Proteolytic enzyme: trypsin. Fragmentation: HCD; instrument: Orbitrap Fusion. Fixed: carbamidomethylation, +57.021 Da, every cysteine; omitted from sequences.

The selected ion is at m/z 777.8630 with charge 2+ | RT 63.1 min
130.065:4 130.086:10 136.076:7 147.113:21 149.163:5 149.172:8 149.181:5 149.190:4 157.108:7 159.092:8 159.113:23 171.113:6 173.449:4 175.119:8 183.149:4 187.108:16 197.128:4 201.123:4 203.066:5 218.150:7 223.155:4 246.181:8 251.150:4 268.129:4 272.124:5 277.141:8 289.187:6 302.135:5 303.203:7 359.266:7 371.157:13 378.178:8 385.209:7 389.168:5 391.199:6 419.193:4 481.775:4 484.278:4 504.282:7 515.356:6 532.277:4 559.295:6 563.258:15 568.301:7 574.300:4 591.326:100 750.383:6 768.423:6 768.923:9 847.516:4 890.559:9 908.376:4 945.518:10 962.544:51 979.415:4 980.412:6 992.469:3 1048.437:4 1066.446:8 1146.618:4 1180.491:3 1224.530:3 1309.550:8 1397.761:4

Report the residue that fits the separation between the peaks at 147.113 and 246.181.
Gap: 99.068 | Match: valine (V) | Residue mass: 99.068

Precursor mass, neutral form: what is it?
With 1.00728 as the proton mass, (m/z − 1.00728) × 2 = 1553.711 Da.

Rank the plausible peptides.
RGSFDESEASWGVK
Confidence in the match: very strong
Next best: -

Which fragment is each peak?
147.11,y1
563.26,b5
130.09,y1-NH3
1309.55,b12
246.18,y2
159.09,imm W
1066.45,b10
303.20,y3
980.41,b9 iso1
979.42,b9
1048.44,b10-H2O
908.38,b8
992.47,y9